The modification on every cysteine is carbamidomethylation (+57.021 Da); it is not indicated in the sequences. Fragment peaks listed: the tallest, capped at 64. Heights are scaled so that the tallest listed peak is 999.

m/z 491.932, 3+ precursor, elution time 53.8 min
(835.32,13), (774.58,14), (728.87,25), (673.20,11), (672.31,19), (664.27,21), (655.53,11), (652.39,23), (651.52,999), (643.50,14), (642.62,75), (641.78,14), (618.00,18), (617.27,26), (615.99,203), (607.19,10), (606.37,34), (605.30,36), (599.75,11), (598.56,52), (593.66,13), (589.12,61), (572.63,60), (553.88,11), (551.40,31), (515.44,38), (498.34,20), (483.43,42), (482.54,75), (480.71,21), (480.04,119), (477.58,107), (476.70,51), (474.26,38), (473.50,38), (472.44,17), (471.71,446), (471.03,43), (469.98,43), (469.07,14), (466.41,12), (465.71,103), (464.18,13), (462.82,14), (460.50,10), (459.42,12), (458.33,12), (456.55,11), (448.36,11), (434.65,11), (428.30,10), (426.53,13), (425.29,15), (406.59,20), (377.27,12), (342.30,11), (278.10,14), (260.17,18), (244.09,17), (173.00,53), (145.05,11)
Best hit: (carb)-EASNVRYLTHIK
ID confidence: good
Mods: carbamylation on the N-terminus
Formula: C64H104N20O20
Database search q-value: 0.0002
Neutral mass: 1472.774 Da
Residues the ladder does not order: R6-I11
Explained peaks: 173.00 b1 | 465.71 y7^2 | 480.04 b8-H2O^2 | 515.44 y8^2 | 572.63 y9^2 | 615.99 y10^2 | 651.52 y11^2 | 664.27 b11^2

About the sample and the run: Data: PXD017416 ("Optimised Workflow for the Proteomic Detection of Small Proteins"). Organism(s): Bacillus subtilis subsp. subtilis str. 168. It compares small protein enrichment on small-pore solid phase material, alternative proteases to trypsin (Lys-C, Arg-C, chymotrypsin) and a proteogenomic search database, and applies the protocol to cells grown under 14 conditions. Recorded for this sample: strain: 168 trp+; material: cells; extract: Lys-C digest; method: LTQ Orbitrap Elite, CID. Protease: trypsin. Fragment ions were generated by CID. Low-resolution MS/MS; allow 0.5 m/z on fragment masses.